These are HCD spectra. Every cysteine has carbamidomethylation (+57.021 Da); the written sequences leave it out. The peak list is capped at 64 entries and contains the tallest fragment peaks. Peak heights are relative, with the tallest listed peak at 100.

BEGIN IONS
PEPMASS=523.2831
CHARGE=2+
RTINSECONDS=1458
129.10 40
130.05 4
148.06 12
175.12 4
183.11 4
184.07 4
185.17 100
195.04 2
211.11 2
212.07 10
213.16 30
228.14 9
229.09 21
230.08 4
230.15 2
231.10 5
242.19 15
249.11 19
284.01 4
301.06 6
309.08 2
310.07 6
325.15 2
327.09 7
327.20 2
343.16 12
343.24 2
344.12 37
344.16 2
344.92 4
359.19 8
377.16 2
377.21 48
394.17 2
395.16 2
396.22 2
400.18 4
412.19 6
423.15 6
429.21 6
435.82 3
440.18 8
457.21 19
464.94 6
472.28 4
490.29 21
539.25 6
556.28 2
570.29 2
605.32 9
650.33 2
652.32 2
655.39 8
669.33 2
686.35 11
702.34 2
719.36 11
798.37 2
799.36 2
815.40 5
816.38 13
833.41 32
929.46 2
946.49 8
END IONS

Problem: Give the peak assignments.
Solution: y1-H2O 130.05 | y1 148.06 | a2 185.17 | b2 213.16 | internal LN 228.14 | internal NN 229.09 | internal ND 230.08 | internal KT 230.15 | y2-H2O 231.10 | internal IK 242.19 | y2 249.11 | b3 327.20 | internal NDI 343.16 | internal IKT 343.24 | internal NND 344.12 | y3-H2O 359.19 | y3 377.21 | internal LNND 457.21 | y4-H2O 472.28 | y4 490.29 | b5-NH3 539.25 | b5 556.28 | y5 605.32 | y6-NH3 702.34 | y6 719.36 | y7-H2O 815.40 | y7-NH3 816.38 | y7 833.41 | y8-NH3 929.46 | y8 946.49

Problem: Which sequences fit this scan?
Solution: VLNNDIKTE
Certainty: very high, 99%